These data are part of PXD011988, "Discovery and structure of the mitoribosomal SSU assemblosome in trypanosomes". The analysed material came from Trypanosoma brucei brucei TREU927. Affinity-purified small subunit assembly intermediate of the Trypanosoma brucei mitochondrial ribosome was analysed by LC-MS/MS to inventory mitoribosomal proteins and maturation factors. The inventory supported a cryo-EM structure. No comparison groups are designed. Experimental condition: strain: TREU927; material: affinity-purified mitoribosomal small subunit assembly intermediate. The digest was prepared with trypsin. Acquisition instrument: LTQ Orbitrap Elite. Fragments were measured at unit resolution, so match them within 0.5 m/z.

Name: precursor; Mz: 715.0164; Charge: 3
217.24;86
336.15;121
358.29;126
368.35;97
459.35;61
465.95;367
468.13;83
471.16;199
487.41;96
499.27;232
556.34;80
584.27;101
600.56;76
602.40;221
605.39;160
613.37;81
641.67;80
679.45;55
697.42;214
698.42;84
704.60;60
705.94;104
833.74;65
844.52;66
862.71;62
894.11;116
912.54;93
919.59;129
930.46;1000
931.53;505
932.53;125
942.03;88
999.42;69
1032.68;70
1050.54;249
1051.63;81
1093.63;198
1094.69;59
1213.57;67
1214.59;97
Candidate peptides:
- ELDPFIFGMYPEVEELSK, 99%
Modifications: none
Chemical formula: C100H147N19O31S
Precursor mass error: +2.0 ppm
Intensity explained: 73%
From protein: Large ribosomal subunit protein uL4m (Tb11.02.3810, Q385G8)
Taxon: Trypanosoma brucei
Observed mass: 2142.027 Da
Residues whose order the peaks leave open: E1-D3, P4-F5, I6-F7, P11-E12, E14-K18
Fragment annotation: 217.24 -> y2-NH3 | 358.29 -> b3 | 459.35 -> y4-NH3 | 465.95 -> y8++ | 584.27 -> b5-H2O | 602.40 -> b5 | 605.39 -> y5 | 641.67 -> y11++ | 697.42 -> b6-H2O | 698.42 -> b6-H2O isotope | 704.60 -> y6 | 705.94 -> y12-H2O++ | 844.52 -> b7-H2O | 862.71 -> b7 | 912.54 -> y8-H2O | 919.59 -> b8 | 930.46 -> y8 | 931.53 -> y8 isotope | 942.03 -> y16-H2O++ | 1032.68 -> b9-H2O | 1050.54 -> b9 | 1051.63 -> b9 isotope | 1093.63 -> y9 | 1094.69 -> y9 isotope | 1213.57 -> b10